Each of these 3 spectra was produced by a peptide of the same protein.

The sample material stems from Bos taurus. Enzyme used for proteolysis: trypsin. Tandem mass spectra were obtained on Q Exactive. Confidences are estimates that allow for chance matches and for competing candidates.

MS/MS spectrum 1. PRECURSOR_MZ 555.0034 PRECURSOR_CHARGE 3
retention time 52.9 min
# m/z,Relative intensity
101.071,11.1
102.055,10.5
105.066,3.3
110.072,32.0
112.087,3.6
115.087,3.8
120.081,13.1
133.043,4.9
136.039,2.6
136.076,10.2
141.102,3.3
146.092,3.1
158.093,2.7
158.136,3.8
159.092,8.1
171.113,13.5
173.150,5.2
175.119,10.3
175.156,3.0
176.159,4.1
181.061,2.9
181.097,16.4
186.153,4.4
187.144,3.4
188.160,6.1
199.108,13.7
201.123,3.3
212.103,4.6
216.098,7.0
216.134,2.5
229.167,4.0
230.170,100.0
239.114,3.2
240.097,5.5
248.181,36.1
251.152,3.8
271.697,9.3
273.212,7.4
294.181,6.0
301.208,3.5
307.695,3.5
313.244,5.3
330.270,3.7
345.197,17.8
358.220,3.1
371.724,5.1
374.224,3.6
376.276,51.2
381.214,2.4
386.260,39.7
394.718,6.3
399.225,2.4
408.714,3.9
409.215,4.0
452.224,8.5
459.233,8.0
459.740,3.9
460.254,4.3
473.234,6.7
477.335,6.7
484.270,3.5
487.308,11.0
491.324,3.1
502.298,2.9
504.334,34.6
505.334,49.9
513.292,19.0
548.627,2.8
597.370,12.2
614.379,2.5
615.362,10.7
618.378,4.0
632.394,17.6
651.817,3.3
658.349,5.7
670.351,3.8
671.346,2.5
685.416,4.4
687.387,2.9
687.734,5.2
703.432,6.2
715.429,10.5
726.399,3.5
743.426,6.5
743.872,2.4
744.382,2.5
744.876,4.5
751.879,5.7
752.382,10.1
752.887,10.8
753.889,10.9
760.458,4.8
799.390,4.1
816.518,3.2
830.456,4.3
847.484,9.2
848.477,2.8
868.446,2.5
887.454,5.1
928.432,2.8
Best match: FK[+229.1629]PTLSQQQK[+229.1629]
Confidence: confident, 99%
Peaks accounted for: 101.071 [Q immonium] | 120.081 [F immonium] | 230.170 [intact tag] | 376.276 [y1] | 399.225 [int PTLS] | 477.335 [a2] | 487.308 [y2-NH3] | 504.334 [y2] | 505.334 [b2] | 614.379 [y3-H2O] | 615.362 [y3-NH3] | 632.394 [y3] | 703.432 [b4] | 743.426 [y4-NH3] | 760.458 [y4] | 816.518 [b5] | 830.456 [y5-NH3] | 847.484 [y5]

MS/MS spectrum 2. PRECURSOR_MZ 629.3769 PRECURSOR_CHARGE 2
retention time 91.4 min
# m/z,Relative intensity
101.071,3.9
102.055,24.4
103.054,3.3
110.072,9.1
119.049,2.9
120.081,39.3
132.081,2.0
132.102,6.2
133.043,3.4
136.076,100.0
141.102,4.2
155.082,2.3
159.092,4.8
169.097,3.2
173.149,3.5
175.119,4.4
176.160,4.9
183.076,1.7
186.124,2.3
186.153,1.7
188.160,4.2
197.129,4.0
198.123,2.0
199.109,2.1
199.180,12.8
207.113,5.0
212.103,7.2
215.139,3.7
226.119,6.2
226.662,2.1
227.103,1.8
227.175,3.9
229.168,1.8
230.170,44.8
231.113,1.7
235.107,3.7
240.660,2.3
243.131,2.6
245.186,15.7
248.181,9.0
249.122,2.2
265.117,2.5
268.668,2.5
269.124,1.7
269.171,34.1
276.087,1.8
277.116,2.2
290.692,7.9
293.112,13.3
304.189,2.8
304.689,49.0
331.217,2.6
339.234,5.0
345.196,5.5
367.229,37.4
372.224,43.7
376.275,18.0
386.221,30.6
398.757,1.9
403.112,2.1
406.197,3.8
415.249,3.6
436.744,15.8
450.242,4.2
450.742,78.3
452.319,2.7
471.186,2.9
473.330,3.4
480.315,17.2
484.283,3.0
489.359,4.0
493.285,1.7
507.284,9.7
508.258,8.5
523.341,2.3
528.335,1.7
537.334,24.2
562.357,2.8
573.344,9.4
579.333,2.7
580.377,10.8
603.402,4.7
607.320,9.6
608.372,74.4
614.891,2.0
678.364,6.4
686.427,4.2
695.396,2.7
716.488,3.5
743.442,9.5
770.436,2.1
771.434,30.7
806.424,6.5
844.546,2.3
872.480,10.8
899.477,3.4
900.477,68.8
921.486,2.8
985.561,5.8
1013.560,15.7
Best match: [+229.1629]-HLGAYELLL
Confidence: confident, 99%
Peaks accounted for: 102.055 [E immonium] | 110.072 [H immonium] | 132.102 [y1] | 136.076 [Y immonium] | 207.113 [int AY-CO] | 227.175 [y2-H2O] | 230.170 [intact tag] | 235.107 [int AY] | 245.186 [y2] | 265.117 [int YE-CO] | 293.112 [int YE] | 304.689 [b4^2] | 339.234 [a1] | 367.229 [b1] | 386.221 [b5^2] | 406.197 [int YEL] | 450.742 [b6^2] | 452.319 [a2] | 480.315 [b2] | 507.284 [b7^2] | 537.334 [b3] | 580.377 [a4] | 608.372 [b4] | 743.442 [a5] | 771.434 [b5] | 872.480 [a6] | 900.477 [b6] | 985.561 [a7] | 1013.560 [b7]

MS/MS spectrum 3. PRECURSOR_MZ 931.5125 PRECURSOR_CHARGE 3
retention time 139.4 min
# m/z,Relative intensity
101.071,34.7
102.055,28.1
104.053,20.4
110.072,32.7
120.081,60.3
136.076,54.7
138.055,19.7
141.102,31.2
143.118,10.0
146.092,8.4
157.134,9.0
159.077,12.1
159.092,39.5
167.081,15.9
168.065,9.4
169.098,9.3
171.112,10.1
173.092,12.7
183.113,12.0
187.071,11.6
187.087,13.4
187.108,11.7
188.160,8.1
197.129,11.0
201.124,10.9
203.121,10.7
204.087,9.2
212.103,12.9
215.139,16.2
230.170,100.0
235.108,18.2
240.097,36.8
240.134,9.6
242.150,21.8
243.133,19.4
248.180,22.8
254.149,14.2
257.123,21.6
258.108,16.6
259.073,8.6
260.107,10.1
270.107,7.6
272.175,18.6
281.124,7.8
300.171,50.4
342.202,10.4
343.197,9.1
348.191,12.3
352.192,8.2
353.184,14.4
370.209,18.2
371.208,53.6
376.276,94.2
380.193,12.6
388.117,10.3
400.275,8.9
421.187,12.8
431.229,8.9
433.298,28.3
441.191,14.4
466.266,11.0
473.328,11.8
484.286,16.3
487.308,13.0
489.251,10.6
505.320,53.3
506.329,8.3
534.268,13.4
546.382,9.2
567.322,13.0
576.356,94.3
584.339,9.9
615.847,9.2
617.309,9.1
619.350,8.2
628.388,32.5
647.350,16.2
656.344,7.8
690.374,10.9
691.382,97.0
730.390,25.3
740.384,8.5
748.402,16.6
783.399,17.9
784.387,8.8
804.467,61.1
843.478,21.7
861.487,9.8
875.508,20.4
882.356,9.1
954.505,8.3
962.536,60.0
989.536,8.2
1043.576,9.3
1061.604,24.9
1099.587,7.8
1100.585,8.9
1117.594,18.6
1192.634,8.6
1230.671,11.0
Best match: LWAYLTIQQLLEQMVSALDAEK[+229.1629]
Confidence: confident, 99%
Peaks accounted for: 101.071 [Q immonium] | 102.055 [E immonium] | 104.053 [M immonium] | 136.076 [Y immonium] | 159.077 [int SA] | 159.092 [W immonium] | 169.098 [int VS-H2O] | 187.071 [int DA] | 187.108 [int VS] | 197.129 [int LT-H2O] | 215.139 [int LT] | 230.170 [intact tag] | 235.108 [int AY] | 240.097 [int EQ-H2O] | 242.150 [int IQ] | 243.133 [int LE] | 257.123 [int QQ] | 258.108 [int EQ] | 260.107 [int QM] | 272.175 [a2] | 300.171 [b2] | 343.197 [int TIQ] | 348.191 [int AYL] | 370.209 [int IQQ] | 371.208 [b3] | 376.276 [y1] | 421.187 [int WAY] | 487.308 [y2-H2O] | 505.320 [y2] | 534.268 [b4] | 576.356 [y3] | 647.350 [b5] | 691.382 [y4] | 730.390 [b6-H2O] | 748.402 [b6] | 804.467 [y5] | 843.478 [b7-H2O] | 861.487 [b7] | 875.508 [y6] | 962.536 [y7] | 989.536 [b8] | 1061.604 [y8] | 1099.587 [b9-H2O] | 1100.585 [b9-NH3] | 1117.594 [b9] | 1192.634 [y9]

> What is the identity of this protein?
Inter-alpha-trypsin inhibitor heavy chain H4 (ITIH4, Q3T052).

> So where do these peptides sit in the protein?
HLGAYELLL (154-162), FKPTLSQQQK (216-225), LWAYLTIQQLLEQMVSALDAEK (548-569).

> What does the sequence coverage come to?
Of the 916 residues in the protein, the peptides cover 41, or 4%.